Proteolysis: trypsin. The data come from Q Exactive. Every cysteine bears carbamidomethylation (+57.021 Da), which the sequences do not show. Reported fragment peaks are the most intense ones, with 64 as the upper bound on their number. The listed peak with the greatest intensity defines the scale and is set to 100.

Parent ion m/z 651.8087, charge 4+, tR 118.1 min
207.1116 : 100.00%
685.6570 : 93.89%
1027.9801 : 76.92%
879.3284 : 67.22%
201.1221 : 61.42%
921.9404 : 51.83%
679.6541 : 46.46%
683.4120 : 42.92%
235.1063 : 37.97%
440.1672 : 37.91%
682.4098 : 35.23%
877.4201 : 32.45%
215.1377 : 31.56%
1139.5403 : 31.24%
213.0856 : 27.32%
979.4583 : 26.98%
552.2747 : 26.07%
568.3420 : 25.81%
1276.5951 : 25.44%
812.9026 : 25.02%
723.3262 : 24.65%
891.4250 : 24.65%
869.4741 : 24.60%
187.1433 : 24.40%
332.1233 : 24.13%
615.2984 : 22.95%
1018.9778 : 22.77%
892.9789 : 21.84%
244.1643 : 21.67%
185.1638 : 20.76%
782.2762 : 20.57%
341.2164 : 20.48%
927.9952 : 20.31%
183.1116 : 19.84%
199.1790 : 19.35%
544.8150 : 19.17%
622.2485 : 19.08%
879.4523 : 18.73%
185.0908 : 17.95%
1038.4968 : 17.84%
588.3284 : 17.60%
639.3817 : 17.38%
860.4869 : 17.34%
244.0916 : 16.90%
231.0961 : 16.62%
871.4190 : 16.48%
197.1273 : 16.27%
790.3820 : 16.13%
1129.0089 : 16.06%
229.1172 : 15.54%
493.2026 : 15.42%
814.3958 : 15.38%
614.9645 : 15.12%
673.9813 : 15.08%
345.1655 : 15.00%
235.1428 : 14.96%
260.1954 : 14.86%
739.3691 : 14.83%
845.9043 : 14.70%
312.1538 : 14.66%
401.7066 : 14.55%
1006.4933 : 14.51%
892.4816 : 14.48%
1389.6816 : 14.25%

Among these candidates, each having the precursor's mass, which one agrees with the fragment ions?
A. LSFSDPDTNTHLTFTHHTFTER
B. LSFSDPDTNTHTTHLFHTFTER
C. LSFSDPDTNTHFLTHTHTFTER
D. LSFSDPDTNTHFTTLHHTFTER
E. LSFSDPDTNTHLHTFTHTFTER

It is E, LSFSDPDTNTHLHTFTHTFTER. Count of matched b and y ions: 13 for A, 12 for B, 13 for C, 12 for D and 16 for E.

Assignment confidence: 98%
Explained peaks:
685.66  y17^3
1027.98  y17^2
201.12  b2
921.94  y15^2
1139.54  y9
979.46  y16^2
552.27  y4
1276.60  y10
891.43  y7
615.30  y15^3 iso1
1018.98  y17-18^2
183.11  b2-18
1038.50  y8
871.42  y14^2
790.38  y6
1129.01  y19^2
814.40  y13^2
614.96  y15^3
1389.68  y11